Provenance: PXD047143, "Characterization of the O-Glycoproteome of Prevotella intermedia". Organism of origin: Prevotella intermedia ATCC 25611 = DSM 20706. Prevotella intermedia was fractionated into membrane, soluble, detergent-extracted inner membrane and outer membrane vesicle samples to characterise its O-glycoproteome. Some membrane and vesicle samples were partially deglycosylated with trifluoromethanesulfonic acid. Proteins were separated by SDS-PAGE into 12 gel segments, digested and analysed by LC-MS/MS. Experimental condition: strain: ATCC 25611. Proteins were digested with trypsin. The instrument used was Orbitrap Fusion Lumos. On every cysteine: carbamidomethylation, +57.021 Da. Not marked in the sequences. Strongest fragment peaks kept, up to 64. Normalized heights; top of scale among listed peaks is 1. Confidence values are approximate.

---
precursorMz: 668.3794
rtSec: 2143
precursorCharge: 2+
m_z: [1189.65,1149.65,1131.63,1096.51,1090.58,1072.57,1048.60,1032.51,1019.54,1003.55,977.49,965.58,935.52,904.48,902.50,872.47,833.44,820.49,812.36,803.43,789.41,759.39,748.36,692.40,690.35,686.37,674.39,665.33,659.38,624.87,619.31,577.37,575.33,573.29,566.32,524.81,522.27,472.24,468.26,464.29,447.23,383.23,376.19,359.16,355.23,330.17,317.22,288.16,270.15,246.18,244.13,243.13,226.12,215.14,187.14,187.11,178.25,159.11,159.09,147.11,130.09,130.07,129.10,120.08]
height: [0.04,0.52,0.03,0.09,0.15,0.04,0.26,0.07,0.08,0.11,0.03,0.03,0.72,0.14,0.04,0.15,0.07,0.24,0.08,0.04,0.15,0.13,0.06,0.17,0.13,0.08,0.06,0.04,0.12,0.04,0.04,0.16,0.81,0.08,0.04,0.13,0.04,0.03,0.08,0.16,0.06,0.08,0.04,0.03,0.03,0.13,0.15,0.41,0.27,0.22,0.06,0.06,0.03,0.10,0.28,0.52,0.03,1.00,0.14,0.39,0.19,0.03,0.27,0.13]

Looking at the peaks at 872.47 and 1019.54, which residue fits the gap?
The peaks are 147.07 apart, matching phenylalanine (F) with residue mass 147.07.

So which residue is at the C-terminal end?
Lysine (K).

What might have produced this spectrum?
SVTIDKDIFAVK, confident, 99%

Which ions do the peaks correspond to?
120.08 → Imm-F
129.10 → y1-H2O
130.09 → y1-NH3
147.11 → y1
159.11 → a2
187.11 → b2
187.14 → int. TI-CO
215.14 → int. TI
244.13 → int. DK
246.18 → y2
270.15 → b3-H2O
288.16 → b3
317.22 → y3
330.17 → int. TID
359.16 → int. DKD
376.19 → int. DIF
383.23 → b4-H2O
447.23 → int. DIFA
464.29 → y4
468.26 → y8²⁺
472.24 → int. IDKD
524.81 → y9²⁺
566.32 → y10-H2O²⁺
575.33 → y10²⁺
577.37 → y5
624.87 → y11²⁺
659.38 → precursor-H2O²⁺
674.39 → y6-H2O
692.40 → y6
759.39 → b7
820.49 → y7
872.47 → b8
935.52 → y8
1019.54 → b9
1048.60 → y9
1072.57 → b10-H2O
1090.58 → b10
1131.63 → y10-H2O
1149.65 → y10
1189.65 → b11

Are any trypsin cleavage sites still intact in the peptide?
Yes, 1: after K6.

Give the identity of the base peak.
m/z 159.11 = a2; the first 2 residues (SV), charge 1+, minus CO.